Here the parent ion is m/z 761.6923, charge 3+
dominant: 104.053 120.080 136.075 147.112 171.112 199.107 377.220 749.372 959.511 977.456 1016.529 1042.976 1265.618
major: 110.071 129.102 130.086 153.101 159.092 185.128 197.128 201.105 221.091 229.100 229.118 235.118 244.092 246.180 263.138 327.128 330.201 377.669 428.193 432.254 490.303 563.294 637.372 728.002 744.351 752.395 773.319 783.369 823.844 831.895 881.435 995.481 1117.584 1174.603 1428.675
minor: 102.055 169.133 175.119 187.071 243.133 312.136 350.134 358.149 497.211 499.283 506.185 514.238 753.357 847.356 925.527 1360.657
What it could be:
1) TPM[Oxidation]GAFPHYGNVNEDFIMVK (50%)
2) TPMGAFP[Oxidation]HYGNVNEDFIMVK (45%)
Neutral mass: 2282.055 Da
Annotated peaks for the first candidate:
102.055	E immonium
104.053	M immonium
110.071	H immonium
120.080	F immonium
129.102	y1-18
130.086	y1-17
136.075	Y immonium
147.112	y1
171.112	a2
199.107	b2
221.091	YG internal
235.118	PH internal
244.092	NE internal
246.180	y2
358.149	HYG internal
377.220	y3
428.193	b8(2+)
490.303	y4
506.185	NEDF internal
637.372	y5
728.002	y19(3+)
752.395	y6
783.369	y13(2+)
823.844	b15(2+)
831.895	y14(2+)
881.435	y7
995.481	y8
1042.976	y18(2+)
1265.618	y11
1428.675	y12

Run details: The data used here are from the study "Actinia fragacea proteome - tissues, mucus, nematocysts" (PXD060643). The sample under study is from Actinia fragacea. Sample details: extract: SDT buffer protein extract, trypsin digest. The proteins underwent trypsin digestion. Data were collected on Q Exactive HF.